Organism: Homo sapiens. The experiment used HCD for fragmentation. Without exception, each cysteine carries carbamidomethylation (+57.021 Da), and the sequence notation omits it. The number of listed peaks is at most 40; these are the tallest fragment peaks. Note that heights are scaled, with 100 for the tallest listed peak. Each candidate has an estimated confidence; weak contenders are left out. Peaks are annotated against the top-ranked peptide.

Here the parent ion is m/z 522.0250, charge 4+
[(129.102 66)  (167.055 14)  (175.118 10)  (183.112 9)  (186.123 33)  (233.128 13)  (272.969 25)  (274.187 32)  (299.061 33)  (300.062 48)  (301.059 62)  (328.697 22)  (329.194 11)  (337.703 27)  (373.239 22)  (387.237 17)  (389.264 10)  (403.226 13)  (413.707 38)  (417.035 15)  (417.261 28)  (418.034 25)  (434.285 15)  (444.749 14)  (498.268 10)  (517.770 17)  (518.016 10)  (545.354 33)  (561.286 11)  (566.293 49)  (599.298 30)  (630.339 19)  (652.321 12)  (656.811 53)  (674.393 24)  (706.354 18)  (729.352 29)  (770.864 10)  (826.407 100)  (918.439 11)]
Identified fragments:
  175.118 y1
  186.123 int GK
  274.187 y2
  328.697 b5-H2O++
  329.194 b5-NH3++
  337.703 b5++
  387.237 b6++
  389.264 a3
  403.226 y3
  413.707 y6++
  417.261 b3
  444.749 b7++
  517.770 parent-NH3++++
  518.016 parent-NH3++++ isotope
  545.354 b4
  566.293 y4
  599.298 y10++
  630.339 b11++
  656.811 y11++
  674.393 b5
  706.354 y12++
  729.352 y5
  770.864 y13++
  826.407 y6
Ranked matches:
1) RLFKEVDGEGKPYYEVR (prob. 99%)
PTMs: none | Formula: C95H145N25O28 | Calculated mass: 2084.0691 Da | Intensity explained: 62% | Bond coverage: 11 of 16 | Source protein: Dipeptidyl peptidase 3 (DPP3, Q9NY33) | Species: Homo sapiens | Precursor neutral mass: 2084.071 Da